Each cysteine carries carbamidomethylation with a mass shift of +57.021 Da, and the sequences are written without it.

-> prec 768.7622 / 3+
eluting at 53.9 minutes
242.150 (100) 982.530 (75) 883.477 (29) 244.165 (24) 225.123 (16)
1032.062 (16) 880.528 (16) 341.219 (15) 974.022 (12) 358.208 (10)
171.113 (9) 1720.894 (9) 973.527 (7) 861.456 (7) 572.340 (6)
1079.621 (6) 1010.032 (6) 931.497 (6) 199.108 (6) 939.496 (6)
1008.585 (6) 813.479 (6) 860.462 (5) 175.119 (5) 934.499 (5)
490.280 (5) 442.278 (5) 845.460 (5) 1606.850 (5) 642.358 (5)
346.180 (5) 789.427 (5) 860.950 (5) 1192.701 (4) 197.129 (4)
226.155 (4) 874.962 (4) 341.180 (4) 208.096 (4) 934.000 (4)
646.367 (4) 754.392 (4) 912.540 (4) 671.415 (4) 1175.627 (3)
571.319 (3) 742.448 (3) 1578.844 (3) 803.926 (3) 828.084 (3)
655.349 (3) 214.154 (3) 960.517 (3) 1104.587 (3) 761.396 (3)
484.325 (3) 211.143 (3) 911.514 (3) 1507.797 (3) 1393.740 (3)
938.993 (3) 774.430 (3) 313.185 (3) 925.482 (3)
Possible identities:
* LQVPTPGRPLWQAAFANVNPK [high]
Modified residues: none | Molecular formula: C107H166N30O27 | Theoretical neutral mass: 2303.2539 Da | Intensity explained: 68% | Cleavages seen: 11 of 20 | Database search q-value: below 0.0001 | From protein: AB hydrolase-1 domain-containing protein (FRAAL0482, Q0RTE4) | Location: 180-200 | Protein's organism: Frankia alni
Identified fragments: 244.165: y2 | 358.208: y3 | 571.319: y5 | 642.358: y6 | 789.427: y7 | 860.462: y8 | 931.497: y9 | 883.477: y16(2+) | 934.000: y17(2+) | 982.530: y18(2+) | 1032.062: y19(2+) | 242.150: b2 | 341.219: b3 | 226.155: y2-H2O | 341.180: y3-NH3 | 874.962: y16-NH3(2+) | 925.482: y17-NH3(2+) | 973.527: y18-H2O(2+) | 225.123: b2-NH3 | 214.154: a2 | 171.113: internal PT-CO | 197.129: internal VP | 199.108: internal PT | 211.143: internal PL | 934.499: y17(2+)+i | 974.022: y18-H2O(2+)+i
Likely co-fragmented peptide: LAQTSTQIIDQCVAQGVPFAR (3+, m/z 768.40): 175.119: y1 | 313.185: b3 | 490.280: y4 | 646.367: y6 | 774.430: y7 | 845.460: y8

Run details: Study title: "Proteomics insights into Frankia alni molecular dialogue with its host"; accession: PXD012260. This sample is of Frankia alni ACN14a origin. Sample conditions: strain: ACN14a. Protease for the digest: trypsin. Which instrument? Q Exactive.